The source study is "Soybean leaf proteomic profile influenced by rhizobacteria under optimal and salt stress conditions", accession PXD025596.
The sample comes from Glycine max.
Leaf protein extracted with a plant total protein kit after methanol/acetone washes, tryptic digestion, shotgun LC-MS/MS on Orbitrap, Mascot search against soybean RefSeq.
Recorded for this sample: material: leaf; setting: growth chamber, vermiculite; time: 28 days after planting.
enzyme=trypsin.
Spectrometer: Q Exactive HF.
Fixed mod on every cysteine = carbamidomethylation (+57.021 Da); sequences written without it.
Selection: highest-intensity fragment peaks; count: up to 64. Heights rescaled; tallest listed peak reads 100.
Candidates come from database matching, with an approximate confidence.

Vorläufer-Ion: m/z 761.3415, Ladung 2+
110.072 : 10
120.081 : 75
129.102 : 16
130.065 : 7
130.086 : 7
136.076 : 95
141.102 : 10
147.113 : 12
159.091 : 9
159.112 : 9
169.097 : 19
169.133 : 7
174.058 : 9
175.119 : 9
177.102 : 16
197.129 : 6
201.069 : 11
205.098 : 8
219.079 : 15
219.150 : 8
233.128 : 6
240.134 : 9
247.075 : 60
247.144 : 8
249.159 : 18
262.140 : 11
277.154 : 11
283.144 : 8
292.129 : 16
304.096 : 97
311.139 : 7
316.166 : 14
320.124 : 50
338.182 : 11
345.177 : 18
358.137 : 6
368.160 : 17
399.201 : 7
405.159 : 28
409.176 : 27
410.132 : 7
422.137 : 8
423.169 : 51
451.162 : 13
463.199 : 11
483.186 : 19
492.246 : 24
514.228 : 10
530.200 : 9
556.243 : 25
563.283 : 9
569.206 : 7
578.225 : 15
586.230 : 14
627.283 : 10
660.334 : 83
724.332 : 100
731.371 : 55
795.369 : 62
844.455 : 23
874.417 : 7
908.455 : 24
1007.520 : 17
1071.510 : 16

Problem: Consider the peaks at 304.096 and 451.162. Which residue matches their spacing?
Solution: The gap is 147.066, which matches phenylalanine (F), residue mass 147.068.

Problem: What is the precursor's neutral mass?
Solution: By the relation M = (m/z − 1.00728) × 2, M is 1520.668 Da.

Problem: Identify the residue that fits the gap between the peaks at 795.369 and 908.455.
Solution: A gap of 113.086 fits leucine or isoleucine (L/I), residue mass 113.084.

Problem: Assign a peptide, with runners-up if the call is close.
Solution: MDGFYIAPAFM(+15.99)DK (confidence 99%)

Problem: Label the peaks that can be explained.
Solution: y6 (724.332), b3 (304.096), Y immonium (136.076), y6-CH4SO (660.334), F immonium (120.081), y7 (795.369), b2 (247.075), y7-CH4SO (731.371), a4 (423.169), int(DGF) (320.124), y3 (409.176), y4 (556.243), y8 (908.455), y4-CH4SO (492.246), y8-CH4SO (844.455), int(DGFY) (483.186), int(AP) (169.097), int(YI-CO) (249.159), y3-CH4SO (345.177), y9-CH4SO (1007.520), int(GFY) (368.160), y9 (1071.510), y1-H2O (129.102), int(GF-CO) (177.102), int(PAFM(+15.99)D) (578.225), a2 (219.079), int(PAF) (316.166), b4 (451.162), y1 (147.113), y2 (262.140), int(PAFM(+15.99)) (463.199), int(YI) (277.154), y5 (627.283), int(AP-CO) (141.102), int(APA) (240.134), y5-CH4SO (563.283), int(FY-CO) (283.144), int(GF) (205.098), int(FY) (311.139), y1-NH3 (130.086)

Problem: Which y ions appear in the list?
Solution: y1, y2, y3, y4, y5, y6, y7, y8 and y9.

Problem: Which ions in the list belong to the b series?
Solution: b2, b3 and b4.